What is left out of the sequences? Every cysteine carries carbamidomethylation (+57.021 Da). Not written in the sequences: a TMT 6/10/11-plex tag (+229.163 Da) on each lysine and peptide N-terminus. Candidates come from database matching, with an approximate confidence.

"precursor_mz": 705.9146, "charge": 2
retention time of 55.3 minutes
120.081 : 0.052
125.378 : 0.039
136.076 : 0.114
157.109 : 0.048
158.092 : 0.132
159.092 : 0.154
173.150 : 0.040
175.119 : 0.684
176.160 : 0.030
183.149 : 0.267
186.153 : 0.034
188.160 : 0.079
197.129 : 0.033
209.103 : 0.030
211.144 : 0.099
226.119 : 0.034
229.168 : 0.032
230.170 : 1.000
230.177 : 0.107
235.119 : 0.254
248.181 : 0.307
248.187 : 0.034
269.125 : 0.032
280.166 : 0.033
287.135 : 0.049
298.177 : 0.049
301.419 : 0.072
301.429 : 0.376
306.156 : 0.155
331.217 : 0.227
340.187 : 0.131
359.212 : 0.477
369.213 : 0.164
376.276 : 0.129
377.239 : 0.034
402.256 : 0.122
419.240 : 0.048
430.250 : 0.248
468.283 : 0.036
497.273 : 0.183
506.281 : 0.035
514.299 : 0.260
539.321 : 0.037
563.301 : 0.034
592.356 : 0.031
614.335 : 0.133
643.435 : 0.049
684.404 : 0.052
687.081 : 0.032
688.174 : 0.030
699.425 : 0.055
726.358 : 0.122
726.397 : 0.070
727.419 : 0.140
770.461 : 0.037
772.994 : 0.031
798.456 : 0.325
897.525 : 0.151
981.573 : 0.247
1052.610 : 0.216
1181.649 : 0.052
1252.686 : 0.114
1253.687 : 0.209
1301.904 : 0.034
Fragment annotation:
175.119,y1
514.299,y4
684.404,y6
981.573,y9
1052.610,y10
359.212,b1
430.250,b2
614.335,b4
727.419,b5
798.456,b6
897.525,b7
157.109,y1-H2O
158.092,y1-NH3
287.135,y2-NH3
497.273,y4-NH3
331.217,a1
402.256,a2
699.425,a5
770.461,a6
183.149,internal PL-CO
197.129,internal VP
211.144,internal PL
280.166,internal PSL-H2O
298.177,internal PSL
340.187,internal PLE
369.213,internal APSL
468.283,internal PSLAV
230.170,tag ion
Peptide: EAPSLAVPLER - high
Molecular formula: C60[13C]4H108N15[15N]O19 | Theoretical neutral mass: 1409.8081 Da | From protein: Ubiquitin carboxyl-terminal hydrolase 42 (Usp42, B2RQC2) | Location: 1128-1138 | Species: Mus musculus

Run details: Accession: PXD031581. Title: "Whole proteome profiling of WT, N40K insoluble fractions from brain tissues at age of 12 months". Biological source: Mus musculus. Experimental condition: run type: fraction series; material: hippocampus; time: 12 months of age; extract: RIPA-insoluble fraction (8 M urea, 2% SDS); tmt mix: wild type and N40K transgenic; fraction: 34. Protein digestion was performed with trypsin. Acquisition: HCD on Q Exactive HF.